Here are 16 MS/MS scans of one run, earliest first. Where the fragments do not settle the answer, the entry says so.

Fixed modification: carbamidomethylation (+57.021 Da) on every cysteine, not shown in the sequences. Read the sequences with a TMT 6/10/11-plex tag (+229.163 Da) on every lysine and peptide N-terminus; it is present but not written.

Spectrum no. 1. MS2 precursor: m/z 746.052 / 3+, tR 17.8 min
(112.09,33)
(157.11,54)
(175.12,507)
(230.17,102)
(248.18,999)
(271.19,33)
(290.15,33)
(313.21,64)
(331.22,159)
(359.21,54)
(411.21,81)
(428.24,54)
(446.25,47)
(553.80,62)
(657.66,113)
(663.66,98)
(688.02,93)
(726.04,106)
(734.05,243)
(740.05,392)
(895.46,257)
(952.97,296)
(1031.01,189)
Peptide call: TWFQEYM[Oxidation]NSKDRR with an M+1 precursor (weak, 40%)
Interpreted peaks: y1+ (175.12); y3+ (446.25); b1+ (331.22); b10++ (895.46); b11++ (952.97); b12++ (1031.01); y2-H2O+ (313.21); y3-H2O+ (428.24); prec-NH3+++ (740.05); immonium R-NH3 (112.09); cleaved tag (230.17)

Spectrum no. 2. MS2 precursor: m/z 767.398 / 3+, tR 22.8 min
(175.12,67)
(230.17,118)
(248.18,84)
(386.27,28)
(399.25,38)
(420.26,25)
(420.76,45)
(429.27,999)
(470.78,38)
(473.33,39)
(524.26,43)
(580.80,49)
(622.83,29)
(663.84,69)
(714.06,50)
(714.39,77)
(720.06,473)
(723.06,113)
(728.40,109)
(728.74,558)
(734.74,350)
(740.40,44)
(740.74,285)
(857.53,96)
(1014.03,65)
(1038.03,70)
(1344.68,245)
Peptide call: RQEMESGITT[Phospho]PPKMR with an M+1 precursor (moderate, 75%)
Interpreted peaks: y1+ (175.12); y5+ (857.53); y5++ (429.27); b1+ (386.27); b7++ (524.26); b8++ (580.80); y5-NH3++ (420.76); y6-H3PO4++ (470.78); b10-H3PO4+ (1344.68); cleaved tag (230.17)

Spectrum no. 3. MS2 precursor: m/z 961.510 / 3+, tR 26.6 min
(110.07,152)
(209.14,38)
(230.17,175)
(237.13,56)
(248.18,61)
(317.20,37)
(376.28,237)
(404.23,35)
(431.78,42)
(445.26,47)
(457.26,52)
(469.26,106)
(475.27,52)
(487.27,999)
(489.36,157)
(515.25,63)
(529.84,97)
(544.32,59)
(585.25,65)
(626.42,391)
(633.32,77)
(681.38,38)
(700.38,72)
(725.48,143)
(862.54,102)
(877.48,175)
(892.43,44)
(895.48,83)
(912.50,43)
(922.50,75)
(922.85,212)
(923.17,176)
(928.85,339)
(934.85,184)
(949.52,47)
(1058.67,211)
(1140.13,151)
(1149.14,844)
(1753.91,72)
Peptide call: SST[Phospho]PPLHVHVDENTPVHVHIK with an M+1 precursor (strong, 95%)
Mods: phosphorylation on T3 | Formula: C120[13C]8H204N33[15N]2O38P | Protein match: Isoform 3 of Outer dense fiber protein 2 (ODF2, Q5BJF6-3)
Interpreted peaks: y1+ (376.28); y2+ (489.36); y3+ (626.42); y4+ (725.48); y5+ (862.54); y5++ (431.78); y7+ (1058.67); y7++ (529.84); y13++ (877.48); y18++ (1149.14); b1+ (317.20); b2+ (404.23); b3+ (585.25); b7++ (515.25); b9++ (633.32); y18-H2O++ (1140.13); b3-H3PO4+ (487.27); b5-H3PO4+ (681.38); HV-CO internal (209.14); HV internal (237.13); PPLH internal (445.26); PPLHV internal (544.32); immonium H (110.07); cleaved tag (230.17)

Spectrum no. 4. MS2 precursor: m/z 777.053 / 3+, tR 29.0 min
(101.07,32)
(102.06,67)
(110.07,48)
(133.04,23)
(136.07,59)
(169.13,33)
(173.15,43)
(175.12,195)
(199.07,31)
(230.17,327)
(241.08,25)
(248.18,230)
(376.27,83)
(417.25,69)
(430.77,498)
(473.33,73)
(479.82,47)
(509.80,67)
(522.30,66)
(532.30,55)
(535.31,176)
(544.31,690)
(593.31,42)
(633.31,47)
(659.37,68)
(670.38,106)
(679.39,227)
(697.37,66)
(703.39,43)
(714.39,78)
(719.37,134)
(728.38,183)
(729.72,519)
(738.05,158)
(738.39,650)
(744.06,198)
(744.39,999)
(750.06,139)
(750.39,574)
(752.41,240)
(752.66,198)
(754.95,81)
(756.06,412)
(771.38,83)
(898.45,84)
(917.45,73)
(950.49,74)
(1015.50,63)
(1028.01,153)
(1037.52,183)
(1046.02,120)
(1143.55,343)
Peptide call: SAKDGTS[Phospho]PEEEIEIER with an M+1 precursor (moderate, 75%)
Interpreted peaks: y1+ (175.12); y3+ (417.25); y5+ (659.37); y7+ (917.45); y9+ (1143.55); b4++ (430.77); b6++ (509.80); b7++ (593.31); y6-NH3+ (771.38); b7-H3PO4++ (544.31); b8-NH3++ (633.31); prec-H3PO4+++ (744.06); immonium E (102.06); cleaved tag (230.17); prec-H3PO4+++ isotope (744.39)

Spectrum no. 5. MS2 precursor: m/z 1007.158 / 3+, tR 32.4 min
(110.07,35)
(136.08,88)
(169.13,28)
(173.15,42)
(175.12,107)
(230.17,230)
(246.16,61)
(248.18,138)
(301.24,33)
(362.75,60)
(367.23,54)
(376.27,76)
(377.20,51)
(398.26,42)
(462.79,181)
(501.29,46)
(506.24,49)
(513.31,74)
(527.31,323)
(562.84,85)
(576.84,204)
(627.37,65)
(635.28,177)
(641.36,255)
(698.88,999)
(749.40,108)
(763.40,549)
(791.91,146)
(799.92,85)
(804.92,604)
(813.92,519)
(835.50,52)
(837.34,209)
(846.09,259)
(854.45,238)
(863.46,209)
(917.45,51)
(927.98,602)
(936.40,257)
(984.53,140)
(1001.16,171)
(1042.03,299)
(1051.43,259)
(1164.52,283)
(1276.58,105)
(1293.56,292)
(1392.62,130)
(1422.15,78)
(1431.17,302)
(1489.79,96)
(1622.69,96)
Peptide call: HKAEEVEDETVELDVSDEEMAR with an M+1 precursor (very strong, 99%)
Mods: only the fixed ones | Formula: C120[13C]8H206N30[15N]2O49S | Protein match: M-phase phosphoprotein 6 (MPHOSPH6, Q99547)
Interpreted peaks: y1+ (175.12); y2+ (246.16); y3+ (377.20); y4+ (506.24); y5+ (635.28); y7+ (837.34); y8+ (936.40); y9+ (1051.43); y10+ (1164.52); y11+ (1293.56); y12+ (1392.62); b1+ (367.23); b2++ (362.75); b3++ (398.26); b4++ (462.79); b5++ (527.31); b6++ (576.84); b7++ (641.36); b8++ (698.88); b9++ (763.40); b10++ (813.92); b11++ (863.46); b12++ (927.98); b14++ (1042.03); b10-H2O++ (804.92); b11-H2O++ (854.45); immonium H (110.07); cleaved tag (230.17)

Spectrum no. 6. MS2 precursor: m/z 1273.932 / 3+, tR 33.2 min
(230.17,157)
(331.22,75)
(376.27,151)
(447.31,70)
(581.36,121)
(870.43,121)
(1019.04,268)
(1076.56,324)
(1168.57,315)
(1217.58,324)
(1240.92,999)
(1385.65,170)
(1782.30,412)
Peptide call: TLHCEGTEIN[Deamidated]S[Phospho]DDEQESKEVEETATAK with an M+1 precursor (strong, 90%)
Mods: deamidation on N10 and phosphorylation on S11 | Formula: C146[13C]12H256N36[15N]3O65PS | Protein match: Condensin complex subunit 3 (NCAPG, Q9BPX3)
Interpreted peaks: y1+ (376.27); y2+ (447.31); y14++ (1019.04); y15++ (1076.56); y17++ (1217.58); b1+ (331.22); b3+ (581.36); b5+ (870.43); b10+ (1385.65); y17-H3PO4++ (1168.57); prec-H3PO4+++ (1240.92); cleaved tag (230.17)

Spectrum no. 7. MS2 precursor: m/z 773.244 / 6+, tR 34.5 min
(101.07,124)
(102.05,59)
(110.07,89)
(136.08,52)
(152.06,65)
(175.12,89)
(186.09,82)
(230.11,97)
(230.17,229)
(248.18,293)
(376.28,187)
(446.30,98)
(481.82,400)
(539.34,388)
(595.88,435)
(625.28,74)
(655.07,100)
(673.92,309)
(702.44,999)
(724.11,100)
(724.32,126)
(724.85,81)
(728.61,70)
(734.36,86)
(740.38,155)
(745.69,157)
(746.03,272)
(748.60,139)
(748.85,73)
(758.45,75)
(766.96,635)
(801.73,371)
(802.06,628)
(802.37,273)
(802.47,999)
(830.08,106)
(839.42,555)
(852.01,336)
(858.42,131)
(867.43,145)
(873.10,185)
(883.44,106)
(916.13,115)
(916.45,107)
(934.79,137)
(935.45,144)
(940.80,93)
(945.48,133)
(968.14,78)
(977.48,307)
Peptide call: S[Phospho]LDGAAAVDSADRSPRPTSAPAITQGQVAEGGVLDASAKK with an M+2 precursor (moderate, 80%)
Interpreted peaks: y1+ (376.28); y4++ (446.30); y5++ (481.82); y6++ (539.34); y7++ (595.88); y9++ (673.92); y10++ (702.44); y11++ (766.96); y12++ (802.47); y13++ (852.01); b3+ (625.28); b20+++ (745.69); b22+++ (801.73); b23+++ (839.42); b24+++ (873.10); b26+++ (934.79); b27+++ (977.48); y11-NH3++ (758.45); QG internal (186.09); TQ internal (230.11); immonium Q (101.07); immonium E (102.05); cleaved tag (230.17); b20+++ isotope (746.03); b22+++ isotope (802.06)

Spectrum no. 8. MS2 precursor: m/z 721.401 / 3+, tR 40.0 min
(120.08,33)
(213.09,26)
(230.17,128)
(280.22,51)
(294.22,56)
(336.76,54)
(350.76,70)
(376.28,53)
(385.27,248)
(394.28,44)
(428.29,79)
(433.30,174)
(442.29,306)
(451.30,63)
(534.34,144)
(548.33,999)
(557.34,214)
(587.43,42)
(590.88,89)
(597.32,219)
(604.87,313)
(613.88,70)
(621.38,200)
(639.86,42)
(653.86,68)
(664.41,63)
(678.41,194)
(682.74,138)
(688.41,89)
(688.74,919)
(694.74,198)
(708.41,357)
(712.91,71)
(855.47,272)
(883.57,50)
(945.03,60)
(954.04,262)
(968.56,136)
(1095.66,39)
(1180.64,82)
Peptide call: KLS[Phospho]NPDIFSSTGK with an M+1 precursor (very strong, 99%)
Mods: phosphorylation on S3 | Formula: C85[13C]12H161N19[15N]3O30P | Protein match: Microtubule-associated serine/threonine-protein kinase 2 (MAST2, Q6P0Q8)
Interpreted peaks: y1+ (376.28); y2+ (433.30); y3+ (534.34); y4+ (621.38); y5+ (708.41); y6+ (855.47); y7+ (968.56); y9+ (1180.64); b1+ (587.43); b1++ (294.22); b2++ (350.76); b6++ (597.32); b7++ (653.86); b3-H3PO4++ (385.27); b4-H3PO4+ (883.57); b4-H3PO4++ (442.29); b6-H3PO4+ (1095.66); b6-H3PO4++ (548.33); b7-H3PO4++ (604.87); b8-H3PO4++ (678.41); prec-H3PO4+++ (688.41); PD internal (213.09); immonium F (120.08); cleaved tag (230.17); prec-H3PO4+++ isotope (688.74)

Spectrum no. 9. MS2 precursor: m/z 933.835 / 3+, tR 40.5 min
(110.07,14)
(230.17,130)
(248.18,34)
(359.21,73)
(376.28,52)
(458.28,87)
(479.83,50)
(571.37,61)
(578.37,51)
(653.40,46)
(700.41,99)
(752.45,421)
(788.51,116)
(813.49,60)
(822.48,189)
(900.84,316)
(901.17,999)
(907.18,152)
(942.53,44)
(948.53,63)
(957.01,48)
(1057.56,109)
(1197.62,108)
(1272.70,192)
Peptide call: EVIEIEDAS[Phospho]PTKCPITTK with an M+1 precursor (very strong, 99%)
Mods: phosphorylation on S9 | Formula: C111[13C]12H208N24[15N]3O41PS | Protein match: Transcriptional regulator ATRX (ATRX, P46100)
Interpreted peaks: y1+ (376.28); y3+ (578.37); y5+ (788.51); y6+ (948.53); y7++ (653.40); y9++ (752.45); b1+ (359.21); b2+ (458.28); b3+ (571.37); b4+ (700.41); b5+ (813.49); b6+ (942.53); b7+ (1057.56); y11-H3PO4++ (822.48); b9-H3PO4+ (1197.62); b13-H3PO4++ (957.01); prec-H3PO4+++ (900.84); cleaved tag (230.17); prec-H3PO4+++ isotope (901.17)

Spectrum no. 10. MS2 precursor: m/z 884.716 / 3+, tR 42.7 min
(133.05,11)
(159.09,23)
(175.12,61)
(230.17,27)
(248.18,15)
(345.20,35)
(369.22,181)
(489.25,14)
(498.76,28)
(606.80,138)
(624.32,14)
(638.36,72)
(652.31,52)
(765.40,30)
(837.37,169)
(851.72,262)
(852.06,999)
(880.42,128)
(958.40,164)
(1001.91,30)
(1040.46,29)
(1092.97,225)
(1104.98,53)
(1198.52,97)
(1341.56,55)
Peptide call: DSGYIDCWDSERSDSLS[Phospho]PPR with an M+1 precursor (very strong, 98%)
Mods: phosphorylation on S17 | Formula: C105[13C]4H165N29[15N]O43PS | Protein match: LIM and calponin homology domains-containing protein 1 (LIMCH1, Q9UPQ0)
Interpreted peaks: y1+ (175.12); y3+ (369.22); b1+ (345.20); b3+ (489.25); b4+ (652.31); b5+ (765.40); b6+ (880.42); b7+ (1040.46); b9+ (1341.56); b14++ (958.40); b15++ (1001.91); y6-H3PO4+ (638.36); y9-H3PO4++ (498.76); y11-H3PO4++ (606.80); y14-H3PO4++ (837.37); y19-H3PO4++ (1104.98); b17-H3PO4++ (1092.97); a4+ (624.32); prec-H3PO4+++ (851.72); immonium W (159.09); cleaved tag (230.17); prec-H3PO4+++ isotope (852.06)

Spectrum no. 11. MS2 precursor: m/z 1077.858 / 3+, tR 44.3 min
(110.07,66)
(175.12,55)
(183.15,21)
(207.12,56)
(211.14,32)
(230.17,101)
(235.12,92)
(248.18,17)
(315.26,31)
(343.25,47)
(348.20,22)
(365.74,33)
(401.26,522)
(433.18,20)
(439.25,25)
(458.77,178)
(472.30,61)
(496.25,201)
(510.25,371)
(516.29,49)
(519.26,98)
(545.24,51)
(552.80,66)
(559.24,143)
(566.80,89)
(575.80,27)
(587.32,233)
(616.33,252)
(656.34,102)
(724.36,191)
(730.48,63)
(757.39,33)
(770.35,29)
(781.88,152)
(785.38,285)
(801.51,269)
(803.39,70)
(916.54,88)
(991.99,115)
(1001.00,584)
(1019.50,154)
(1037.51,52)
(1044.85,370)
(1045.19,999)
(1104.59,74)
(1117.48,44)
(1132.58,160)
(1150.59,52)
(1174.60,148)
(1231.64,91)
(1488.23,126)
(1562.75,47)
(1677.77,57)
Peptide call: IEDS[Phospho]EPHIPLIDDTDAEDDAPTKR with an M+1 precursor (very strong, 99%)
Mods: phosphorylation on S4 | Formula: C129[13C]8H219N32[15N]2O53P | Protein match: Plasma membrane calcium-transporting ATPase 1 (ATP2B1, P20020)
Interpreted peaks: y1+ (175.12); y4+ (730.48); y4++ (365.74); y5+ (801.51); y5++ (401.26); y6+ (916.54); y6++ (458.77); y7++ (516.29); y9+ (1231.64); y9++ (616.33); y11++ (724.36); y12+ (1562.75); y12++ (781.88); y13+ (1677.77); y16++ (1001.00); y19++ (1174.60); b1+ (343.25); b2+ (472.30); b3+ (587.32); b7+ (1117.48); b7++ (559.24); y16-H2O++ (991.99); b4-H3PO4+ (656.34); b5-H3PO4+ (785.38); b7-H3PO4+ (1019.50); b7-H3PO4++ (510.25); b8-H3PO4+ (1132.58); b8-H3PO4++ (566.80); a1+ (315.26); IP-CO internal (183.15); PH-CO internal (207.12); IP internal (211.14); PH internal (235.12); PHI internal (348.20); PLID internal (439.25); immonium H (110.07); cleaved tag (230.17)

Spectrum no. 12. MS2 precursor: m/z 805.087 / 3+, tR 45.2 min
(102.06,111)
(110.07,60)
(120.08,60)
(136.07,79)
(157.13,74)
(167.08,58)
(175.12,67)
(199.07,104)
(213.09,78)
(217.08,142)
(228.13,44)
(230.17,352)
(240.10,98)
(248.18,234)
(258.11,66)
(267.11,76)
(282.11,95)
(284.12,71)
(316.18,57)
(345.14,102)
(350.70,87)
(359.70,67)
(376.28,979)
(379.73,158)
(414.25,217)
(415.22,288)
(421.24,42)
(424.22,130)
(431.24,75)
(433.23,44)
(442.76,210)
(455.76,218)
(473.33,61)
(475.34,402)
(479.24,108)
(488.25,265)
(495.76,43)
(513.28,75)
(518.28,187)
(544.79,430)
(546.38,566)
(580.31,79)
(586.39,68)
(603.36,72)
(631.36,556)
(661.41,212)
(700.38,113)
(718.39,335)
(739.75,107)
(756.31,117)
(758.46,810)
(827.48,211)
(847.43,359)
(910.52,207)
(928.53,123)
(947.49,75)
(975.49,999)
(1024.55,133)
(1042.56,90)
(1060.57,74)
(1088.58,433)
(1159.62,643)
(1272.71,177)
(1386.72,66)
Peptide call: SNSLSEQLAINTS[Phospho]PDAVK with an M+1 precursor (very strong, 99%)
Mods: phosphorylation on S13 | Formula: C94[13C]8H173N24[15N]2O38P | Protein match: FK506-binding protein 15 (FKBP15, Q5T1M5)
Interpreted peaks: y1+ (376.28); y2+ (475.34); y3+ (546.38); y4+ (661.41); y5+ (758.46); y5++ (379.73); b2+ (431.24); b3+ (518.28); b4+ (631.36); b5+ (718.39); b6+ (847.43); b7+ (975.49); b8+ (1088.58); b9+ (1159.62); b10+ (1272.71); y6-H3PO4+ (827.48); y6-H3PO4++ (414.25); y7-H3PO4+ (928.53); y8-H3PO4+ (1042.56); b5-H2O+ (700.38); a4+ (603.36); SE-H2O internal (199.07); PD internal (213.09); SE internal (217.08); IN internal (228.13); EQ-H2O internal (240.10); EQ internal (258.11); PDA internal (284.12); SEQ internal (345.14); immonium E (102.06); cleaved tag (230.17)

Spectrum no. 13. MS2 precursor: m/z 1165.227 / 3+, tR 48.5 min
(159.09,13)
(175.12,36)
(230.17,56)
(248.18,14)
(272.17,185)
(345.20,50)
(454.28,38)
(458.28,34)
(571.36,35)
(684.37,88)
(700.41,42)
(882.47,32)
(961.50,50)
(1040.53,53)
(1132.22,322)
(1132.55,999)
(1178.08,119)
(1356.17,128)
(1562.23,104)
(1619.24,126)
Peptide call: DLLEEEEAWEASHKNDLQDTEIS[Phospho]PR with an M+1 precursor (strong, 90%)
Mods: phosphorylation on S23 | Formula: C141[13C]8H233N36[15N]2O56P | Protein match: E3 ubiquitin-protein ligase RAD18 (RAD18, Q9NS91)
Interpreted peaks: y1+ (175.12); y2+ (272.17); b1+ (345.20); b2+ (458.28); b3+ (571.36); b4+ (700.41); b16++ (1178.08); b19++ (1356.17); y4-H3PO4+ (454.28); y6-H3PO4+ (684.37); y9-H3PO4+ (1040.53); y13-H3PO4++ (882.47); y15-H3PO4++ (961.50); prec-H3PO4+++ (1132.22); immonium W (159.09); cleaved tag (230.17); prec-H3PO4+++ isotope (1132.55)

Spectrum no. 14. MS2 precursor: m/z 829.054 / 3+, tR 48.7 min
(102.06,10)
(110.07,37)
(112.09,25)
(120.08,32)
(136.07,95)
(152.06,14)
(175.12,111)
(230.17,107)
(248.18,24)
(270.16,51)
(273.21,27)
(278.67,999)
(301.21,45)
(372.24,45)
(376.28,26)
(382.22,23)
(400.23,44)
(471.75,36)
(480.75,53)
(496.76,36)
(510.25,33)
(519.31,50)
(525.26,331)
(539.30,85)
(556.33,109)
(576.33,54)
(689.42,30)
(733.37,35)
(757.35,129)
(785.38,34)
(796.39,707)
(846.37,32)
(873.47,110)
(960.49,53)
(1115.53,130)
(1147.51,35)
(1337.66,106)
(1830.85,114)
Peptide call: AAFGIS[Phospho]DSYVDGSSFDPQRR with an M+1 precursor (very strong, 98%)
Mods: phosphorylation on S6 | Formula: C102[13C]4H160N28[15N]O38P | Protein match: Serine/arginine repetitive matrix protein 2 (SRRM2, Q9UQ35)
Interpreted peaks: y1+ (175.12); y4+ (556.33); y4++ (278.67); y9++ (525.26); y13++ (757.35); b1+ (301.21); b2+ (372.24); b3+ (519.31); b4+ (576.33); b5+ (689.42); y4-NH3+ (539.30); y4-NH3++ (270.16); y10-NH3+ (1147.51); b7-H3PO4+ (873.47); b8-H3PO4+ (960.49); b11-H3PO4+ (1337.66); b16-H3PO4+ (1830.85); a1+ (273.21); PQR internal (382.22); immonium R-NH3 (112.09); immonium F (120.08); immonium Y (136.07); cleaved tag (230.17)

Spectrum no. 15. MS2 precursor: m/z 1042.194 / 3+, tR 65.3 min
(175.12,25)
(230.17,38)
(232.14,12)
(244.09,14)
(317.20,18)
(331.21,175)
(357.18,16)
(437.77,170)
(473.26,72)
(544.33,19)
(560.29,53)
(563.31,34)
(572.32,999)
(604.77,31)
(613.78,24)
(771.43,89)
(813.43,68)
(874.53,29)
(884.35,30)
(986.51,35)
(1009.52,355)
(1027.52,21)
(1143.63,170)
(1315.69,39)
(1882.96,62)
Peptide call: SSSS[Phospho]PELQTLQDILGDPGDKADVGR with an M+1 precursor (weak, 40%) or SSS[Phospho]SPELQTLQDILGDPGDKADVGR with an M+1 precursor (very weak, 30%) or SS[Phospho]SSPELQTLQDILGDPGDKADVGR with an M+1 precursor (very weak, 20%)
The fragments leave the site open.
Protein match: Tuberin (TSC2, P49815)
Interpreted peaks, assuming the first: y1+ (175.12); y2+ (232.14); y3+ (331.21); y6+ (874.53); y6++ (437.77); y9+ (1143.63); y9++ (572.32); y11+ (1315.69); y13++ (771.43); b1+ (317.20); b6+ (884.35); y9-H2O++ (563.31); b3-H2O+ (473.26); b4-H3PO4+ (560.29); b8-H3PO4+ (1027.52); b16-H3PO4+ (1882.96); QD internal (244.09); LQD internal (357.18); DKA internal (544.33); PGDKAD internal (813.43); cleaved tag (230.17)

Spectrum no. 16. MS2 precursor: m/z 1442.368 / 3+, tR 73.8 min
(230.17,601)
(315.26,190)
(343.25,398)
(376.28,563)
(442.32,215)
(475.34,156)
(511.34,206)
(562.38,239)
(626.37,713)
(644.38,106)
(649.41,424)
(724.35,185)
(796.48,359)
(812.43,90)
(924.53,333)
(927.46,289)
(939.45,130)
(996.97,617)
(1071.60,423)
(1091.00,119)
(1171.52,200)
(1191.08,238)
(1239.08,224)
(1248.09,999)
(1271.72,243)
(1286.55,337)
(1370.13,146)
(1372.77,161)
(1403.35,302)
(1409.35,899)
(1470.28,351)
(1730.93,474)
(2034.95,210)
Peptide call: IVS[Phospho]DGEDEDDSFKDTSSINPFNTSLFQFSSVK with an M+2 precursor (very strong, 99%)
Mods: phosphorylation on S3 | Formula: C179[13C]12H292N40[15N]3O68P | Protein match: DNA excision repair protein ERCC-6-like (ERCC6L, Q2NKX8)
Interpreted peaks: y1+ (376.28); y2+ (475.34); y3+ (562.38); y4+ (649.41); y5+ (796.48); y6+ (924.53); y7+ (1071.60); y9+ (1271.72); y10+ (1372.77); y13+ (1730.93); y22++ (1470.28); b1+ (343.25); b2+ (442.32); b4+ (724.35); b3-H3PO4+ (511.34); b4-H3PO4+ (626.37); b6-H3PO4+ (812.43); b7-H3PO4+ (927.46); b9-H3PO4+ (1171.52); b10-H3PO4+ (1286.55); b14-H3PO4++ (996.97); b18-H3PO4++ (1191.08); b19-H3PO4++ (1248.09); a1+ (315.26); cleaved tag (230.17)

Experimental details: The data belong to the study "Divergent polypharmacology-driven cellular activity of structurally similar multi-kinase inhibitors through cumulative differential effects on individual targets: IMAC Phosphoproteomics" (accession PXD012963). This sample is of Homo sapiens origin. The study compares two structurally related multi-kinase inhibitors, foretinib and cabozantinib, in lung cancer cells to explain their different anticancer activity. This dataset holds IMAC phosphoproteomics of H1155 cells treated with either drug or DMSO in duplicate, with all six samples combined in one TMT 6-plex pool and split into fractions. Conditions of this sample: strain: NCI-H1155; material: cells; health: lung cancer cell line; dose: 1 µM; time: 3 h; extract: IMAC phosphopeptide enrichment; tmt channels: DMSO vehicle, foretinib, cabozantinib (duplicates each). Enzymatic digestion was performed using trypsin. Acquisition instrument: Q Exactive.